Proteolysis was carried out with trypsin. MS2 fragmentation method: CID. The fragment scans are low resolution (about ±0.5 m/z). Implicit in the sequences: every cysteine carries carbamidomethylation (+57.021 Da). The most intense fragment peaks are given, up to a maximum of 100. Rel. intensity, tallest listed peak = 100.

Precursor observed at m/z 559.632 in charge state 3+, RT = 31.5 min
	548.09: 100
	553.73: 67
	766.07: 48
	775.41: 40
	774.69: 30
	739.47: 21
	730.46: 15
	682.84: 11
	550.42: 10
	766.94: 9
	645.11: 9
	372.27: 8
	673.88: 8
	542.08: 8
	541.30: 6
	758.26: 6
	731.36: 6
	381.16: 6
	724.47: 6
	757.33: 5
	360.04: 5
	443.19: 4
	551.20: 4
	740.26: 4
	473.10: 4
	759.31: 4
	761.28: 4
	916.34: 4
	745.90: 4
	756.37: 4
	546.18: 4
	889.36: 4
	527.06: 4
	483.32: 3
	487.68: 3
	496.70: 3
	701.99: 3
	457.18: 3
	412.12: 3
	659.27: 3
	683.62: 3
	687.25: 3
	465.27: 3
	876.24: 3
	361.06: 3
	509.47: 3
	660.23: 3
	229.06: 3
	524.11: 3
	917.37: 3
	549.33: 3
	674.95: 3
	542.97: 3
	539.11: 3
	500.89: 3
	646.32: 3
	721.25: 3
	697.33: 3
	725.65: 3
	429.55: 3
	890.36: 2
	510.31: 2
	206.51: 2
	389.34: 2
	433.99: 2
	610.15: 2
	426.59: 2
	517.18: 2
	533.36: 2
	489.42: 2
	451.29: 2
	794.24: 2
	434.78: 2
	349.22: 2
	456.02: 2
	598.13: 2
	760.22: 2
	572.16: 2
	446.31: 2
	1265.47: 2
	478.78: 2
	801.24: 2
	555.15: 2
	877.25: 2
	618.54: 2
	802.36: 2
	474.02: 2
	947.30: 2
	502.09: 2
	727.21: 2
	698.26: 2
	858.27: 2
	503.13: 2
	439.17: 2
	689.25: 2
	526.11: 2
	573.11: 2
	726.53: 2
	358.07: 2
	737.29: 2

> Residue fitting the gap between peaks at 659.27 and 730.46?
Gap: 71.19 | Match: alanine (A) | Residue mass: 71.04

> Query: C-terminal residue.
The residue is lysine (K).

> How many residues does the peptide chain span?
It contains 16 residues.

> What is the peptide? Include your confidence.
* KAIGAFAAADSFDHKK [near certain]

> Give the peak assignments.
372.27 y6-H2O++
412.12 y3
553.73 parent-H2O+++
659.27 b7
682.84 y13++
701.99 b14++
730.46 b8
731.36 b8 M+1
739.47 y14++
761.28 y6
766.07 b15++
774.69 y15++

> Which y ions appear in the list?
y3, y6, y13, y14 and y15.

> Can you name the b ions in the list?
b7, b8, b14 and b15.

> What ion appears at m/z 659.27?
m/z 659.27 = b7; the first 7 residues (KAIGAFA), charge 1+.